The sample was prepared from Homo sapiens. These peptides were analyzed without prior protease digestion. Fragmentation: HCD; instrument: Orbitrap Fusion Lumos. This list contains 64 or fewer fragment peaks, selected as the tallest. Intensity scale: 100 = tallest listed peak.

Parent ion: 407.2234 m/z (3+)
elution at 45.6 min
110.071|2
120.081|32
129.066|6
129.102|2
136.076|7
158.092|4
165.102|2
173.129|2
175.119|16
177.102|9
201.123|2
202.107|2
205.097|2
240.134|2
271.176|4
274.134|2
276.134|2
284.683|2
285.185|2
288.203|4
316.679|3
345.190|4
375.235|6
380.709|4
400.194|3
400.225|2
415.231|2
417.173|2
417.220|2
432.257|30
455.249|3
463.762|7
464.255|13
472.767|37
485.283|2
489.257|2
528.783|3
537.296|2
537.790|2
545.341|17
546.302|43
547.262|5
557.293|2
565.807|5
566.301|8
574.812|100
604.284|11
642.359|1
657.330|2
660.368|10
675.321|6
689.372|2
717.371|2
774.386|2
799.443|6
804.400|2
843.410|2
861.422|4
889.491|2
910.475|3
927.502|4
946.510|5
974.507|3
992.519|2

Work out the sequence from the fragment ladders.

The precursor ion at m/z 407.2234 carries charge 3+, so its neutral mass is 1218.648 Da.

Take water plus a proton (19.018) as the start and read the y series from the C-terminus:
y1 175.119: +156.101 = R
y2 288.203: +113.084 = L/I
y3 375.235: +87.032 = S
y4 432.257: +57.022 = G
y5 545.341: +113.084 = L/I
y6 660.368: +115.027 = D
From the final y ion to the full peptide (MH+): 559.29 = a gap of unknown composition

b-ion ladder, read starting at the N-terminus, from a single proton (1.007):
b(n) 129.066: +128.059 = perhaps Q, or A + G (order unknown)
b(n) 276.134: +147.068 = F
b(n) 675.321: +399.187 = a gap of unknown composition

Joining the ladders at b 276.134 and y 660.368: 284.16 = perhaps Q + R (order unknown)

Result: [gap 128.059]F[gap 284.16]DLGSLR, incomplete where a mass is shown. Leu and Ile weigh the same, so both are written L.

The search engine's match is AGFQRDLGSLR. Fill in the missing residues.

AG accounts for the 128.059 gap (calc. 128.059).
QR accounts for the 284.16 gap (calc. 284.160).
Calculated mass 1218.647 Da; observed 1218.648 Da.

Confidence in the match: 0.99
Fragment assignments:
y1	175.12
y2	288.20
y3	375.24
y4	432.26
y5	545.34
y6	660.37
y8 2+	472.77
y9 2+	546.30
y10 2+	574.81
b2	129.07
b3	276.13
b6	675.32
y1-NH3	158.09
y2-NH3	271.18
y4-NH3	415.23
y6-H2O	642.36
y7-NH3	799.44
y7-NH3 2+	400.23
y8-NH3	927.50
y8-H2O 2+	463.76
y8-NH3 2+	464.26
y9-H2O 2+	537.30
y9-NH3 2+	537.79
y10-H2O 2+	565.81
y10-NH3 2+	566.30
internal SL-CO	173.13
internal GF-CO	177.10
internal SL	201.12
internal GF	205.10
internal QRD	400.19
internal GFQR	489.26
internal FQRD	547.26
imm F	120.08